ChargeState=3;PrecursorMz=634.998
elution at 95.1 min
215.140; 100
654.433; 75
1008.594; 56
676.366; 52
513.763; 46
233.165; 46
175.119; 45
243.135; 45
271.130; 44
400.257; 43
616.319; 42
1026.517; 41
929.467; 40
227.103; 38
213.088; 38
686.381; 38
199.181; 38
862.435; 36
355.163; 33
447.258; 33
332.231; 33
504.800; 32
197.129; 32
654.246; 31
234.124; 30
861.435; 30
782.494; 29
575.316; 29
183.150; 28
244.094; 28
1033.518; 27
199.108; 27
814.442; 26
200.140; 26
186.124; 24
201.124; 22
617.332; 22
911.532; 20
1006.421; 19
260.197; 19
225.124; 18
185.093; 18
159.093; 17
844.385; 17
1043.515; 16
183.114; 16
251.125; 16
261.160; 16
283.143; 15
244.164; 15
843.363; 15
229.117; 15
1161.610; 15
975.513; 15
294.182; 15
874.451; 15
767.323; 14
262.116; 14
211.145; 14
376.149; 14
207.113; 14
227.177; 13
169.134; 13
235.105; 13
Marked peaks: 332.231 y3; 447.258 y4; 575.316 y6; 676.366 y7; 1033.518 y10; 1161.610 y11; 686.381 y13²⁺; 874.451 y16²⁺; 271.130 b2; 243.135 a2
Proposed sequence: (ac)-LDFNPLKDELTGADGKK (likely, 80%)
Precursor neutral mass: 1901.972 Da

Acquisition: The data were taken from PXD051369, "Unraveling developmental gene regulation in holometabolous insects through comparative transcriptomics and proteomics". This sample is of Bombyx mori origin. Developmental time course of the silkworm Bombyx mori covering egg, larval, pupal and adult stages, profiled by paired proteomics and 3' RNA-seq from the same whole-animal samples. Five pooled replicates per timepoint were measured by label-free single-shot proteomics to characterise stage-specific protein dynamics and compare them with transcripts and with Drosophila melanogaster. Recorded for this sample: material: whole animal; time: pupa, day 3 post-pupation; stage: pupa. enzyme=trypsin. Spectra were recorded on Orbitrap Exploris 480 using HCD fragmentation.